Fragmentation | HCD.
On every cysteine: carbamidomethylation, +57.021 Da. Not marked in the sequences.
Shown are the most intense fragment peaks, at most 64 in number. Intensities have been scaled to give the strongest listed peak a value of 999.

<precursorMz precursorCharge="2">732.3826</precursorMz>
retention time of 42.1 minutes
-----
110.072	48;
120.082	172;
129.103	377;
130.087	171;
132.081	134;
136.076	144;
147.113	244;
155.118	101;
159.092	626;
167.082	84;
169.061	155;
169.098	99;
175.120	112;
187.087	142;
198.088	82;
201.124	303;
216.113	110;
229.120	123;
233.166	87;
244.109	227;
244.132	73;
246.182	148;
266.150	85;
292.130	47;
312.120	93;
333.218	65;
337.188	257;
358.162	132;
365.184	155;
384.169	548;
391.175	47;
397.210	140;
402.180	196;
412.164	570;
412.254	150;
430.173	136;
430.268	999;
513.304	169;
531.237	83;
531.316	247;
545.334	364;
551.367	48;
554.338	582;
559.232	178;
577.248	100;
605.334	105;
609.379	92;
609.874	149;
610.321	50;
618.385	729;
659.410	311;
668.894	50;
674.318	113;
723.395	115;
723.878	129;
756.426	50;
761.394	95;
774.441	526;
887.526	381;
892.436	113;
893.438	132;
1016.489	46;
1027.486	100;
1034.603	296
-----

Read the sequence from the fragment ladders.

For the precursor at m/z 732.3826 in charge state 2+, the neutral mass is 1462.751 Da.

In the y series, reading runs from the C-terminus and begins at water plus a proton (19.018):
y1 147.113: +128.095 = K
y2 246.182: +99.069 = V
y3 333.218: +87.036 = S
y4 430.268: +97.050 = P
y5 531.316: +101.048 = T
y6 659.410: +128.094 = K
y7 774.441: +115.031 = D
y8 887.526: +113.085 = L/I
y9 1034.603: +147.077 = F
What is left from the last y ion to MH+: 429.15 = unidentified residues

Stepping through the b ions from the N-terminus, beginning from a proton (1.007):
b? 430.173: +429.166 = unidentified residues
b? 577.248: +147.075 = F

So far the sequence reads (429.166 Da)FLDKTPSVK, with masses in place of the unread parts. Read L as L or I.

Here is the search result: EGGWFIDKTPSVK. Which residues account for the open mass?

429.166: EGGW, 429.165 by calculation
Its calculated mass is 1462.746 Da, and the precursor gives 1462.751.

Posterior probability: 99%
Ions assigned:
- 120.082: Imm-F
- 129.103: y1-18
- 130.087: y1-17
- 147.113: y1
- 159.092: Imm-W
- 169.061: b2-18
- 201.124: internal ID-28
- 216.113: internal GW-28
- 229.120: internal ID
- 244.109: internal GW
- 244.132: internal DK
- 246.182: y2
- 333.218: y3
- 402.180: a4
- 412.164: b4-18
- 412.254: y4-18
- 430.173: b4
- 430.268: y4
- 513.304: y5-18
- 531.316: y5
- 559.232: b5-18
- 577.248: b5
- 659.410: y6
- 723.878: p-17^2
- 756.426: y7-18
- 774.441: y7
- 887.526: y8
- 1016.489: b9-18
- 1034.603: y9